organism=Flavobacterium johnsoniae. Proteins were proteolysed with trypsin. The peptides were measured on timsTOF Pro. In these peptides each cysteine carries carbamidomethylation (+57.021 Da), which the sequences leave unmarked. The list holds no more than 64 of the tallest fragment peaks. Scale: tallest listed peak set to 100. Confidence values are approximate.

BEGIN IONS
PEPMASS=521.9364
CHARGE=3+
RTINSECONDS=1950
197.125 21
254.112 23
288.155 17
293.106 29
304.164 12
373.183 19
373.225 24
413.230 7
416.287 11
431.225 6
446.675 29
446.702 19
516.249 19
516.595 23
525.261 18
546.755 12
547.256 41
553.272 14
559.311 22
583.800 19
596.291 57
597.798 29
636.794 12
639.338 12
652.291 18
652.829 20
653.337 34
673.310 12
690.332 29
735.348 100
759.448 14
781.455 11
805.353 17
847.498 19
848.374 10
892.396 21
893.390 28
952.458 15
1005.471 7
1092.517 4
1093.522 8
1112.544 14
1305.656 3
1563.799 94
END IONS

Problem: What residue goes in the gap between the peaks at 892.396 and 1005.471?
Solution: The distance between the peaks is 113.075, which fits the residue mass of leucine or isoleucine (L/I), 113.084.

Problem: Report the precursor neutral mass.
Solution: The calculation (m/z − 1.00728) × 3 returns 1562.787 Da.

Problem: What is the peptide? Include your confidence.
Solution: KMIVSLSDHYQSR
Conf.: 99%

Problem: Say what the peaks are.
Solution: internal-SLS (288.155), y3-NH3 (373.183), b3 (373.225), y7(2+) (446.702), y9(2+) (546.755), y4 (553.272), y10(2+) (596.291), y11(2+) (652.829), y5-NH3 (673.310), y5 (690.332), b7 (759.448), y6 (805.353), y7 (892.396), y8 (1005.471), y9 (1092.517), precursor (1563.799)

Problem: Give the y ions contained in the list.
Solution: y4, y5, y6, y7, y8, y9, y10 and y11.